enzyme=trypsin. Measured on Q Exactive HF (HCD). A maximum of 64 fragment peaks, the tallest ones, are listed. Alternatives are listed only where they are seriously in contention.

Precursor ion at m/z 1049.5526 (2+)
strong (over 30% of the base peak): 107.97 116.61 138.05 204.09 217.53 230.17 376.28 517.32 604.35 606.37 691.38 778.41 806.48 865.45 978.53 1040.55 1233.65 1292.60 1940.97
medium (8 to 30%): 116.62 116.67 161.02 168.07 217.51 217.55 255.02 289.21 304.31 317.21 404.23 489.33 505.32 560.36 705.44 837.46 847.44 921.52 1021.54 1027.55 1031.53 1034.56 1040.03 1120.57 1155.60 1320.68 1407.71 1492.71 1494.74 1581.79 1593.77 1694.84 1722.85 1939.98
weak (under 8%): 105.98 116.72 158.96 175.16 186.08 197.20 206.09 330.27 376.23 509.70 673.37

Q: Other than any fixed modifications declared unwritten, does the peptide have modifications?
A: Yes, the peptide has a TMT 6/10/11-plex tag on the N-terminus and a TMT 6/10/11-plex tag on K17.

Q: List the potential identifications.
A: (+229.16)-SSLSSSSPSAGDTVTEK(+229.16) (prob. 99%)

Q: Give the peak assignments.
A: 230.17 (intact tag) | 289.21 (a1) | 317.21 (b1) | 376.28 (y1) | 404.23 (b2) | 489.33 (a3) | 505.32 (y2) | 517.32 (b3) | 604.35 (b4) | 606.37 (y3) | 673.37 (b5-H2O) | 691.38 (b5) | 705.44 (y4) | 778.41 (b6) | 806.48 (y5) | 837.46 (a7) | 847.44 (b7-H2O) | 865.45 (b7) | 921.52 (y6) | 978.53 (y7) | 1031.53 (b9-H2O) | 1040.55 (precursor-H2O(2+)) | 1120.57 (b10) | 1233.65 (y10) | 1292.60 (b12) | 1320.68 (y11) | 1407.71 (y12) | 1492.71 (b14) | 1494.74 (y13) | 1581.79 (y14) | 1593.77 (b15) | 1694.84 (y15) | 1722.85 (b16)

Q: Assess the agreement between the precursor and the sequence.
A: Calculation gives m/z 1049.5494, hence an error of +3.0 ppm.

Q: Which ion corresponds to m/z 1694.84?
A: m/z 1694.84, ion y15, the last 15 residues (LSSSSPSAGDTVTEK), charge 1+.